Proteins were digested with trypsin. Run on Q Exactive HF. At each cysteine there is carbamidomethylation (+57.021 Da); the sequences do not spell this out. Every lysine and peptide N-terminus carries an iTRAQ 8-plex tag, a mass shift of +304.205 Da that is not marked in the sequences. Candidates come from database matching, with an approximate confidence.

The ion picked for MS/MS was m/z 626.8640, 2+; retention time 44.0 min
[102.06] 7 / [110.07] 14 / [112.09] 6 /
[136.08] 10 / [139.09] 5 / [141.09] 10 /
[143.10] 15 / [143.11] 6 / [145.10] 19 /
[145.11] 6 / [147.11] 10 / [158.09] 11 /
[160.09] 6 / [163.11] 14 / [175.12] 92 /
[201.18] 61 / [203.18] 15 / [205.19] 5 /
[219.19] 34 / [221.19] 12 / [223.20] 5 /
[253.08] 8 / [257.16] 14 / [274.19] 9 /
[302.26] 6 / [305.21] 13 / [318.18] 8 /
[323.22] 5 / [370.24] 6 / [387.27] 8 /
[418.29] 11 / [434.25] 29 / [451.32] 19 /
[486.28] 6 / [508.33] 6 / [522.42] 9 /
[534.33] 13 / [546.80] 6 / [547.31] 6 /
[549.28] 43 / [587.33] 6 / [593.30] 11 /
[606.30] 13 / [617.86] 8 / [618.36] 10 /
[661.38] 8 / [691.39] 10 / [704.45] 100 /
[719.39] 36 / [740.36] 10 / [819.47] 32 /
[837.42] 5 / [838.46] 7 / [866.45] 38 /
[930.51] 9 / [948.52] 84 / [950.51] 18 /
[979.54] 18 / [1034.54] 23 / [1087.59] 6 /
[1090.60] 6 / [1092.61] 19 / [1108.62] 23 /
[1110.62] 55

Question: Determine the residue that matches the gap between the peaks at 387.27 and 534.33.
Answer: Observed 147.06, residue mass 147.07, matched to phenylalanine (F).

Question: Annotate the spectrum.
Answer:
y1 175.12
y2 274.19
y3 387.27
y4 534.33
y6 704.45
y7 819.47
b1 434.25
b2 549.28
b3 606.30
b4 719.39
b5 866.45
b6 979.54
y1-NH3 158.09
y2-NH3 257.16
y3-NH3 370.24
a4 691.39
a5 838.46
p-H2O++ 617.86
internal-GLF 318.18
immonium E 102.06
immonium R-NH3 112.09
p-H2O++ M+1 618.36

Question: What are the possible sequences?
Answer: EDGLFLVR
Estimated confidence: secure, 99%
Close rivals: none close

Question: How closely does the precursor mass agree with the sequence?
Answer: Taking 626.8638 as the calculated m/z, the error equals +0.4 ppm.

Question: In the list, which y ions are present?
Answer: y1, y2, y3, y4, y6 and y7.